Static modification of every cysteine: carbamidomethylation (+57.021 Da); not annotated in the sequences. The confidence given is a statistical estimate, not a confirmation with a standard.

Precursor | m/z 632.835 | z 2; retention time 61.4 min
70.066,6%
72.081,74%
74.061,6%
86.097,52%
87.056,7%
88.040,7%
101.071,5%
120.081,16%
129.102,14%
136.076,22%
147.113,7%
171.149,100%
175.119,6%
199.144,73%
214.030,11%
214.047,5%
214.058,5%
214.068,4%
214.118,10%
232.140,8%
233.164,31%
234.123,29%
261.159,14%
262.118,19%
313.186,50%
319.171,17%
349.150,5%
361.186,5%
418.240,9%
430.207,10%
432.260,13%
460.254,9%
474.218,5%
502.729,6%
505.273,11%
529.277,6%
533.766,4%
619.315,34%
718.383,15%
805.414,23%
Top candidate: VVNFSVNSVSGR
Reliability: 99%
Next best: none in contention
Mods: none
Share of listed intensity explained: 72%
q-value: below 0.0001
Organism: Cryptococcus neoformans
Order not shown by the fragments: none
Assigned peaks: imm V = 72.081, imm N = 87.056, imm F = 120.081, a_2 = 171.149, y_1 = 175.119, b_2 = 199.144, int. VN = 214.118, y_2 = 232.140, int. NF-28 = 234.123, int. NF = 262.118, b_3 = 313.186, y_3 = 319.171, int. NFS = 349.150, int. VNF = 361.186, y_4 = 418.240, a_4 = 432.260, b_4 = 460.254, y_5 = 505.273, b_5-18 = 529.277, y_10^2+ = 533.766, y_6 = 619.315, y_7 = 718.383, y_8 = 805.414

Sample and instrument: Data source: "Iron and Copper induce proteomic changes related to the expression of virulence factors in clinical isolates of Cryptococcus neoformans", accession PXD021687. Sample: Cryptococcus neoformans VNI. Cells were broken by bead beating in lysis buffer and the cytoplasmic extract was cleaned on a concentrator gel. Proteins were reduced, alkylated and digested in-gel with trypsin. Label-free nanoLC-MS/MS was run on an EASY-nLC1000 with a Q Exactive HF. Conditions of this sample: strain: clinical isolate 2807 (VNI); material: cytoplasmic protein extract of yeast cells; medium: minimal medium. The proteins were cleaved with trypsin. Data acquired on Q Exactive HF.